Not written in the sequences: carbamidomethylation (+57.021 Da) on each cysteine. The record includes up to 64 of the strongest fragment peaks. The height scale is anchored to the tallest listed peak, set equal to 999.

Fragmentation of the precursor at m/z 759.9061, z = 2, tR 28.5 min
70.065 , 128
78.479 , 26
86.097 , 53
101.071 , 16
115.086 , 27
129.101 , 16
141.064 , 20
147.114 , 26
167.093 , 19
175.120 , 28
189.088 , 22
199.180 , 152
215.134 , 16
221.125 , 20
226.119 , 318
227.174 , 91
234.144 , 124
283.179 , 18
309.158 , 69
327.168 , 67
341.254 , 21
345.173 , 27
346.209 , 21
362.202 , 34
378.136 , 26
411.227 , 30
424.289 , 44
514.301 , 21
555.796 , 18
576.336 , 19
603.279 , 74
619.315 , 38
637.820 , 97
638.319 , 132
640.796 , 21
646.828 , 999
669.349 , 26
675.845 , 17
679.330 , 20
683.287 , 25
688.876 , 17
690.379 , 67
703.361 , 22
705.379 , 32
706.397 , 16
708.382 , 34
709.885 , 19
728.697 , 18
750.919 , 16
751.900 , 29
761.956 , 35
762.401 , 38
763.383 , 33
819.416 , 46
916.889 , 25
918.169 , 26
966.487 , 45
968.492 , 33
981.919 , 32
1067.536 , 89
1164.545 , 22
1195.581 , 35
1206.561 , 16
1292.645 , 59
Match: LLPQTFEGGTIQSK (secure)
Elemental formula: C68H111N17O22
Theoretical neutral mass: 1517.8090 Da
Error: -7.4 ppm
Explained intensity: 75%
Bonds covered: 11 of 13
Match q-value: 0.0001
Protein match: OprD family porin (ICN73_05435, A0A7L9GJ04)
Protein positions: 150-163
Protein's organism: Pseudomonas taiwanensis
Stretches of unproven order: T10-I11
Peak identities:
m/z 147.114: y1
m/z 234.144: y2
m/z 362.202: y3
m/z 576.336: y5
m/z 690.379: y7
m/z 819.416: y8
m/z 966.487: y9
m/z 1067.536: y10
m/z 1195.581: y11
m/z 1292.645: y12
m/z 646.828: y12++
m/z 703.361: y13++
m/z 227.174: b2
m/z 129.101: y1-H2O
m/z 345.173: y3-NH3
m/z 637.820: y12-H2O++
m/z 638.319: y12-NH3++
m/z 199.180: a2
m/z 750.919: parent-H2O++
m/z 226.119: int(PQ)
m/z 309.158: int(PQT-H2O)
m/z 327.168: int(PQT)
m/z 603.279: int(PQTFE)
m/z 70.065: P immonium
m/z 86.097: L/I immonium
m/z 101.071: Q immonium

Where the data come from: The sample was taken from Pseudomonas taiwanensis. The study tests whether the three respiratory-chain NADH dehydrogenases of the obligate aerobe Pseudomonas taiwanensis are essential, and how knocking out their genes affects physiology and metabolism. Proteomes of wild type and knockout strains were sampled at early, mid and late exponential growth. The protease here was trypsin. The mass spectrometer used for acquisition was 6550 iFunnel Q-TOF LC/MS.